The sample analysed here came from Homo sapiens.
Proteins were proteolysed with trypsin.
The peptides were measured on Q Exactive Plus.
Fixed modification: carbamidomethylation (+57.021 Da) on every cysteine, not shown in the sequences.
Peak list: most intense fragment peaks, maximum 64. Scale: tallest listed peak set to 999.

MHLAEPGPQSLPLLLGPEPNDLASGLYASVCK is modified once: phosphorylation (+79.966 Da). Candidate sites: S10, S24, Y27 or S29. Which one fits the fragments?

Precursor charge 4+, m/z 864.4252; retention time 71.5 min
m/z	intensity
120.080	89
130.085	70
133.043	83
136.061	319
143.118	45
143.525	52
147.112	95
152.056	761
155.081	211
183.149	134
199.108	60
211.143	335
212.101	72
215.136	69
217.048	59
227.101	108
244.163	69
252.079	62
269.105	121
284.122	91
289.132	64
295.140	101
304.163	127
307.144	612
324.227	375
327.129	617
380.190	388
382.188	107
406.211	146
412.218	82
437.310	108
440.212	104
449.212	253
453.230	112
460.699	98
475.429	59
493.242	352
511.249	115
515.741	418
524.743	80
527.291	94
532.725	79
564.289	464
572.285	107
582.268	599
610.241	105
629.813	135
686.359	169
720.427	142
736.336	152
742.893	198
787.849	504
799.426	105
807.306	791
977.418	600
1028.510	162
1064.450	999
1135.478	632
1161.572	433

y4 at 493.242 and y5 at 564.289 can be matched with the modification on Y27, but not with it on S29. Supporting ion data: y7²⁺ at 460.699 and y6 at 807.306. Fit: Y27, not S24. Ion(s) y6 at 807.306, y9 at 1064.450 and y10 at 1135.478: match for Y27, no match for S10. The modification is assigned to Y27: MHLAEPGPQSLPLLLGPEPNDLASGLY[+79.9663]ASVCK.

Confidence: 0.99
Peaks accounted for: [(1064.450, "y9"), (807.306, "y6"), (1135.478, "y10"), (327.129, "int(PND)"), (307.144, "y2"), (977.418, "y8"), (582.268, "b5"), (787.849, "y14²⁺"), (564.289, "y5"), (1161.572, "b11"), (515.741, "b10-H2O²⁺"), (380.190, "int(PGPQ)"), (324.227, "int(LPL)"), (493.242, "y4"), (211.143, "int(LP)"), (155.081, "int(PG)"), (742.893, "b14²⁺"), (686.359, "b13²⁺"), (736.336, "b7"), (406.211, "y3"), (629.813, "b12²⁺"), (183.149, "int(LP-CO)"), (269.105, "b2"), (511.249, "int(PNDLA)"), (453.230, "b4"), (437.310, "int(LPLL)"), (227.101, "int(EP)"), (572.285, "b11-H2O²⁺"), (382.188, "b3"), (799.426, "b15²⁺"), (440.212, "int(PNDL)"), (460.699, "y7²⁺"), (147.112, "y1"), (284.122, "int(EPG)"), (133.043, "imm(C(cam))"), (524.743, "b10²⁺"), (532.725, "y9²⁺"), (212.101, "int(PN)"), (130.085, "y1-NH3"), (289.132, "y2-H2O"), (199.108, "int(EP-CO)")]